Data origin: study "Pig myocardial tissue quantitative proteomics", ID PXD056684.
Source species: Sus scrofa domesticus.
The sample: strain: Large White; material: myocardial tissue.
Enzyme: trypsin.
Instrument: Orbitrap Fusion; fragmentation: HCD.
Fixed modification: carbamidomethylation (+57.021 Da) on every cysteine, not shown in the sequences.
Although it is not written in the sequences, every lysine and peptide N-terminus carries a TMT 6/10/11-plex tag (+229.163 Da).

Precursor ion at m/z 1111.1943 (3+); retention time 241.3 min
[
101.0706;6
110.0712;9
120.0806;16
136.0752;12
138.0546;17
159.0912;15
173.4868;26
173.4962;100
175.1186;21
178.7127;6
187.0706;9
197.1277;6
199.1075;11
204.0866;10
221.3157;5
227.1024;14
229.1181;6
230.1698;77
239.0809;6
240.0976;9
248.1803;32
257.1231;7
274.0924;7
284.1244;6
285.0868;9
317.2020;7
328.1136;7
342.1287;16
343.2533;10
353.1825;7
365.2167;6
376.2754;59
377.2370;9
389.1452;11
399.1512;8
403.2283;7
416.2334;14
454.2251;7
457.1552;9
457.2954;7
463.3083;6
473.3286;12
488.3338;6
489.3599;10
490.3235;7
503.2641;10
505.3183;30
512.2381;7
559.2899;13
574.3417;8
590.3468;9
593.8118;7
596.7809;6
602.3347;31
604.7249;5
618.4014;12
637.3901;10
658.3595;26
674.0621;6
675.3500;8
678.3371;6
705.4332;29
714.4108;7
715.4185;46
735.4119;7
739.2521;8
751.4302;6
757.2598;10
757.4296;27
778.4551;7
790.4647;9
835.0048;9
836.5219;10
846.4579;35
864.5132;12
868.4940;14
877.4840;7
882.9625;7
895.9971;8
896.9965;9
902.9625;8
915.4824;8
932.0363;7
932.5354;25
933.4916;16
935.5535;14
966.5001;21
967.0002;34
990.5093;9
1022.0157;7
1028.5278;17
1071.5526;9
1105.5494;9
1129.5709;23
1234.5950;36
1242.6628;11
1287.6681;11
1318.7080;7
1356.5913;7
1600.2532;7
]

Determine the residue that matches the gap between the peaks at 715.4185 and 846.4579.
Subtraction gives 131.0394, which matches the residue mass of methionine (M) (131.0405).

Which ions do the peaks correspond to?
376.2754 y1
505.3183 y2
618.4014 y3
705.4332 y4
868.4940 y5
1028.5278 y6
1129.5709 y7
1242.6628 y8
416.2334 b2
503.2641 b3
602.3347 b4
715.4185 b5
846.4579 b6
933.4916 b7
1234.5950 b9
915.4824 b7-H2O
574.3417 a4
342.1287 int. PED
389.1452 int. SWD
457.1552 int. PEDD
136.0752 imm. Y
159.0912 imm. W
230.1698 cleaved tag

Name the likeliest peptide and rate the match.
1) ADSVIMSWDVPEDDGGGEITCYSIEK (prob. 99%)

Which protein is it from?
Titin (A0A480SN35), residues 22446 to 22471; it is shared, with other genes numbering 18.

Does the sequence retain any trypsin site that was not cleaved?
None.

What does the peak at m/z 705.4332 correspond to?
At m/z 705.4332 the ion is y4, which denotes the last 4 residues (SIEK), charge 1+.